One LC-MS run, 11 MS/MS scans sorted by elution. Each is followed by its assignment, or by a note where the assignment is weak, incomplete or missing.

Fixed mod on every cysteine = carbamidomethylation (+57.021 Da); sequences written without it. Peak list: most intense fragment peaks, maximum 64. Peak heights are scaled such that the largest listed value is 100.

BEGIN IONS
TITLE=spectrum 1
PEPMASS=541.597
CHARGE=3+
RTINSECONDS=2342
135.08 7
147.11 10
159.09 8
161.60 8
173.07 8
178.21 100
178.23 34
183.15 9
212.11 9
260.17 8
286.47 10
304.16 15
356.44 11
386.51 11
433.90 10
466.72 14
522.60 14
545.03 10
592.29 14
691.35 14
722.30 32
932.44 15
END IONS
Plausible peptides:
  K[GG]PDHVPISSEDER: 90%
Monoisotopic mass: 1621.7696 Da
Identified fragments: [(304.16, "y2"), (722.30, "y6"), (932.44, "y8"), (466.72, "y8^2+"), (592.29, "b4"), (691.35, "b5"), (161.60, "b2-H2O^2+")]

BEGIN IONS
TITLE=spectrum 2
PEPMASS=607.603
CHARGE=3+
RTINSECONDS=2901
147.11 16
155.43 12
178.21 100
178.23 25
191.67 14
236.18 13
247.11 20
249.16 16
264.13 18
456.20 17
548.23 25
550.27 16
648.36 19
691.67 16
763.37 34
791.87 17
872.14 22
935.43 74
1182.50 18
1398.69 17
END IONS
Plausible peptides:
  QYYLASCGDDCK[GG]VK: 85%
Monoisotopic mass: 1819.7869 Da
Identified fragments: [(147.11, "y1"), (648.36, "y4"), (763.37, "y5"), (935.43, "y7"), (548.23, "y8^2+"), (1182.50, "y9"), (550.27, "b4-H2O"), (264.13, "a2")]

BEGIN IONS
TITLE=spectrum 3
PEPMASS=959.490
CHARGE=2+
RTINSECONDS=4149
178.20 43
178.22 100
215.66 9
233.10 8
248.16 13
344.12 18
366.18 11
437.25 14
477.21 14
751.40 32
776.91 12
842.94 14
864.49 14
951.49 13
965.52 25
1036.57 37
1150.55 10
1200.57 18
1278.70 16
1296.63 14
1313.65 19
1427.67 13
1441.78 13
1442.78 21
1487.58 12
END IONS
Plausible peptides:
  FSNQYK[GG]ATIGADFLTK: 90%
Monoisotopic mass: 1916.9632 Da
Identified fragments: [(248.16, "y2"), (751.40, "y7"), (864.49, "y8"), (965.52, "y9"), (1036.57, "y10"), (1278.70, "y11"), (1441.78, "y12"), (477.21, "b4"), (776.91, "y13-NH3^2+"), (1150.55, "b9-NH3"), (1442.78, "y12 isotope")]

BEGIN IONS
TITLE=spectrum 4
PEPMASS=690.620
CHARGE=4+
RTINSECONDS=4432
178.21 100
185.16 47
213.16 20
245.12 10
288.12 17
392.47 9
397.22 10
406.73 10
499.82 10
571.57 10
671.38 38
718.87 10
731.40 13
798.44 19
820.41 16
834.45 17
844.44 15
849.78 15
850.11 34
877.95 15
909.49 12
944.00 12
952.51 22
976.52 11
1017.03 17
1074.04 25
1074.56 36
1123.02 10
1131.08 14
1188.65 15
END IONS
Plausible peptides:
  VIATDINESK[GG]LQELEKYPGIQTR: 60%
  VIATDINESKLQELEK[GG]YPGIQTR: 30%
Identified fragments for the leading candidate: [(671.38, "y6"), (834.45, "y7"), (731.40, "y12^2+"), (952.51, "y15^2+"), (1017.03, "y16^2+"), (1074.04, "y17^2+"), (849.78, "y21^3+"), (213.16, "b2"), (1074.56, "y9-NH3"), (944.00, "y15-NH3^2+"), (185.16, "a2"), (288.12, "internal ATD"), (850.11, "y21^3+ isotope")]

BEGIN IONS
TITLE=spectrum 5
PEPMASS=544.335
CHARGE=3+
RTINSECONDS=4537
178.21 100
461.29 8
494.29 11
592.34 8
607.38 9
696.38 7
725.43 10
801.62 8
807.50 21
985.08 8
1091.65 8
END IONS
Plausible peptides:
  VVK[GG]VANVSLLALYK: 90%
Monoisotopic mass: 1629.9818 Da
Identified fragments: [(494.29, "y4"), (607.38, "y5"), (807.50, "y7"), (1091.65, "y10"), (725.43, "b6")]

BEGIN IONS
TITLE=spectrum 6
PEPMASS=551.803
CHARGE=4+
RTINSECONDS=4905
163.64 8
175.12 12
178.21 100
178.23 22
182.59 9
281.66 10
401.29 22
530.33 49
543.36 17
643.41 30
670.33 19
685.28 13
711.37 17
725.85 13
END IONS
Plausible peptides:
  YK[GG]ADLATDQKEALLELLR: 35%
  YKADLATDQK[GG]EALLELLR: 25%
Identified fragments for the leading candidate: [(175.12, "y1"), (401.29, "y3"), (530.33, "y4"), (643.41, "y5")]

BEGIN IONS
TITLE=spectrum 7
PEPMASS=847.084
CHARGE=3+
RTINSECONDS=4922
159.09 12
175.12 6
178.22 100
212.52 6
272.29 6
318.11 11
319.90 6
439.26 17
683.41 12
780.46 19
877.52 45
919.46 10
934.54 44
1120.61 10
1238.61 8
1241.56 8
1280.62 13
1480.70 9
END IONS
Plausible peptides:
  ADMVDGIK[GG]ESVCWGPPPAASPLK: 90%
Monoisotopic mass: 2538.2247 Da
Identified fragments: [(683.41, "y7"), (780.46, "y8"), (877.52, "y9"), (439.26, "y9^2+"), (934.54, "y10"), (1120.61, "y11"), (1280.62, "y12"), (919.46, "y16^2+"), (318.11, "b3"), (1241.56, "b11-H2O"), (159.09, "imm W")]

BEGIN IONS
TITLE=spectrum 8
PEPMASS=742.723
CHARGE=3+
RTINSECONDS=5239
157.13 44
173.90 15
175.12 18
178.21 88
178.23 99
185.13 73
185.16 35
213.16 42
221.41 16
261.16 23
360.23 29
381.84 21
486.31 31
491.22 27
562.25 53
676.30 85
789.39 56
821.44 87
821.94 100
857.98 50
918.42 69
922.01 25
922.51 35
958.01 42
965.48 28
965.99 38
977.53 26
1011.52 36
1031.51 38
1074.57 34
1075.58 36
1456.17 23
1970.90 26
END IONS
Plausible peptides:
  ALLGPALK[GG]DAMLELNASNDR: 90%
Monoisotopic mass: 2225.1474 Da
Identified fragments: [(175.12, "y1"), (491.22, "y4"), (562.25, "y5"), (676.30, "y6"), (789.39, "y7"), (918.42, "y8"), (1031.51, "y9"), (185.13, "b2"), (157.13, "a2")]

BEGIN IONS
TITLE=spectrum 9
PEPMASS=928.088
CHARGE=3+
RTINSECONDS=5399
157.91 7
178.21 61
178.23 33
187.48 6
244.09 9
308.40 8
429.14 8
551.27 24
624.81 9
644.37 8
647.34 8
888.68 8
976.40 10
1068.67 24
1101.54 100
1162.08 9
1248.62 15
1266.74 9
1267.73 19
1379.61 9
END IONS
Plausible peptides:
  CSEEDLK[GG]AIQDMFPNMDQEVIR: 60%
Identified fragments: [(644.37, "y5"), (1101.54, "y9"), (551.27, "y9^2+"), (1248.62, "y10"), (624.81, "y10^2+"), (976.40, "b7"), (244.09, "internal QD")]

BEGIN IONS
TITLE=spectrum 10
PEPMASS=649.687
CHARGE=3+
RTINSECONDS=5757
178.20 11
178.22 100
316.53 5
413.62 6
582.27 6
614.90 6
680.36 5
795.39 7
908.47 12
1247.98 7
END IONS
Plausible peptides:
  DLK[GG]LDNLLLDTEGFVK: 60%
Identified fragments: [(680.36, "y6"), (795.39, "y7"), (908.47, "y8")]

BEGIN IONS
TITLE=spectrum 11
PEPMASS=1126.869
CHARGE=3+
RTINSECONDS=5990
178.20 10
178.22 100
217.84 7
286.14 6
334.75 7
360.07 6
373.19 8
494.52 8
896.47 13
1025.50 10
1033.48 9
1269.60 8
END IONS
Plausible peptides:
  GDLEEAVQMLVEGK[GG]EEGPAAWEGPNQDLPR: 60%
Identified fragments: [(896.47, "y8"), (1025.50, "y9"), (286.14, "b3")]

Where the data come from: Sample: Homo sapiens. HEK293T lysates trypsin-digested; K-ε-GG ubiquitin remnant peptides enriched (PTMScan kit); EASY-nLC 1200 C18 120-min gradient; Orbitrap Fusion Lumos DDA, HCD 30%. Sample conditions: strain: HEK293T; material: cells; genotype: mysterin RZ finger mutant (H4509A) overexpression; extract: K-ε-GG ubiquitin remnant peptide enrichment. Enzymatic digestion was performed using trypsin. MS2 spectra: HCD, acquired on Orbitrap Fusion Lumos.